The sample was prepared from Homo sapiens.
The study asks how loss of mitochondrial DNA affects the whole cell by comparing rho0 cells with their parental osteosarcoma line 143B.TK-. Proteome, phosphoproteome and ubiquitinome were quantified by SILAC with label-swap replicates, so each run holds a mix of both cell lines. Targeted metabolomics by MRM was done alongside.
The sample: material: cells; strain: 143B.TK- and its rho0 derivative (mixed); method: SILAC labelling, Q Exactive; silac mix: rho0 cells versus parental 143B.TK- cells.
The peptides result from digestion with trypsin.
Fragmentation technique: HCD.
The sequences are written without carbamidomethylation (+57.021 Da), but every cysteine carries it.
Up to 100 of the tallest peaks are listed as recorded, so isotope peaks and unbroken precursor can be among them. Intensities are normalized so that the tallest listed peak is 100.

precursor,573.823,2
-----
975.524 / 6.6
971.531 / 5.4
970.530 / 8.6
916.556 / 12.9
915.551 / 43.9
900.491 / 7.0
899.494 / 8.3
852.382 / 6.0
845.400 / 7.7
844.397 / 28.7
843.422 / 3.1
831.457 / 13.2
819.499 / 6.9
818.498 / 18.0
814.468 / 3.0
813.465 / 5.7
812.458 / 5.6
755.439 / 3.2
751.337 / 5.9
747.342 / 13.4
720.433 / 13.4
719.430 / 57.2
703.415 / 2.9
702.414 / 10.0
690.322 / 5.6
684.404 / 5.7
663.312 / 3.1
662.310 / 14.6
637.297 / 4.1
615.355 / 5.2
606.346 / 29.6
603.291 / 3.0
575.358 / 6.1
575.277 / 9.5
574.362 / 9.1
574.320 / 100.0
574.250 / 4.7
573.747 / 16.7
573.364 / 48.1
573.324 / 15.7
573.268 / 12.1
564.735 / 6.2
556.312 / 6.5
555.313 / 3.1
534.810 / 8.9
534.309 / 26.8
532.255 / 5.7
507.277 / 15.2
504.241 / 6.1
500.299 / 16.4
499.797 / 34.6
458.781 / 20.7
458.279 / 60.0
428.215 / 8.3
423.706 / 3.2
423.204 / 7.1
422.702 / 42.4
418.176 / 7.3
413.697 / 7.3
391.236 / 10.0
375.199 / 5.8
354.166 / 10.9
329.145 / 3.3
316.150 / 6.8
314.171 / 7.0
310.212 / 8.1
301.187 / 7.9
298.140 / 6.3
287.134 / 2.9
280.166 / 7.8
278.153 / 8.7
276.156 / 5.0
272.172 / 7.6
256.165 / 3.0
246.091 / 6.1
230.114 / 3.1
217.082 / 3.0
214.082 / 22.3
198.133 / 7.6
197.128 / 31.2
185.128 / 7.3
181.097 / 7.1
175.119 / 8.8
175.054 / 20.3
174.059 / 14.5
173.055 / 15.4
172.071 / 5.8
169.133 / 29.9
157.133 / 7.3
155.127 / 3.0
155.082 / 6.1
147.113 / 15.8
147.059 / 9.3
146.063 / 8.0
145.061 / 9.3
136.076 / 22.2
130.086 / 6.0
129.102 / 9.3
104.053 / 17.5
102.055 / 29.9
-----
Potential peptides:
- (carb)-STPVIVSATTK [99%]
Mods: carbamylation on the N-terminus; Molecular formula: C49H87N13O18; Explained intensity: 31%; Cleavages seen: 6 of 10; Organism: Homo sapiens; Order taken from the database: S1-T2, S7-T10
Assigned peaks: 129.102 (y1-H2O), 130.086 (y1-NH3), 147.113 (y1), 214.082 (b2-H2O), 310.212 (internal PVI), 329.145 (b3), 428.215 (b4), 458.279 (y9++), 458.781 (y9++ isotope), 499.797 (y10-H2O++), 500.299 (y10-H2O++ isotope), 507.277 (y5), 606.346 (y6), 719.430 (y7), 720.433 (y7 isotope), 818.498 (y8), 819.499 (y8 isotope), 915.551 (y9), 916.556 (y9 isotope)